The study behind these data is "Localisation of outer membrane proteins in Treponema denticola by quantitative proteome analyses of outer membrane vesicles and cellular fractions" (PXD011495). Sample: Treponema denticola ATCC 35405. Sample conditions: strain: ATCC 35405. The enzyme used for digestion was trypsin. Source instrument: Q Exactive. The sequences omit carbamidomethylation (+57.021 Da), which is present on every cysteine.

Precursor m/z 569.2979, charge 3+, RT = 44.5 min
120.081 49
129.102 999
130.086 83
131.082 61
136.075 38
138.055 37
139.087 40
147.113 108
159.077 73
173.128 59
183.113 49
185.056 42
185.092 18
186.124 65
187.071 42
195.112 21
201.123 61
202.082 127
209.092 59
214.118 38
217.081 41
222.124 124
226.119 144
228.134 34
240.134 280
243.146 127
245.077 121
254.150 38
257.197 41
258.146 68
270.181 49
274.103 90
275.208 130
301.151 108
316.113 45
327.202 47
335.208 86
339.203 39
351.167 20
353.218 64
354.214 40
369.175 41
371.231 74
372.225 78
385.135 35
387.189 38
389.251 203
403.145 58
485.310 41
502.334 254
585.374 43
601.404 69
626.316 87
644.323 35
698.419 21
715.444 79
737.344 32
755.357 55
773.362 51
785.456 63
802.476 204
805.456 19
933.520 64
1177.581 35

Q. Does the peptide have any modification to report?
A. The answer is no.

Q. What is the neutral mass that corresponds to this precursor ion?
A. The expression (m/z − 1.00728) × 3 evaluates to 1704.872 Da.

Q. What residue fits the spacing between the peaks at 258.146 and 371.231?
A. Observed difference: 113.085. Matching residue: leucine or isoleucine (L/I). Residue mass: 113.084.

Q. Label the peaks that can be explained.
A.
147.113,y1 +K
275.208,y2 +K
389.251,y3 +N
502.334,y4 +L
601.404,y5 +V
715.444,y6 +N
802.476,y7 +S
933.520,y8 +M
1177.581,y10 +DE
258.146,b2 +EK
371.231,b3 +L
644.323,b6 +SAD
773.362,b7 +E
387.189,b7 2+
129.102,y1-H2O
130.086,y1-NH3
257.197,y2-H2O
372.225,y3-NH3
485.310,y4-NH3
698.419,y6-NH3
785.456,y7-NH3
240.134,b2-H2O
353.218,b3-H2O
626.316,b6-H2O
755.357,b7-H2O
274.103,SAD internal
301.151,SNV internal
316.113,ADE internal
327.202,NVL internal
403.145,SADE internal

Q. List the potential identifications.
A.
1) EKLSADEMSNVLNKK - 0.99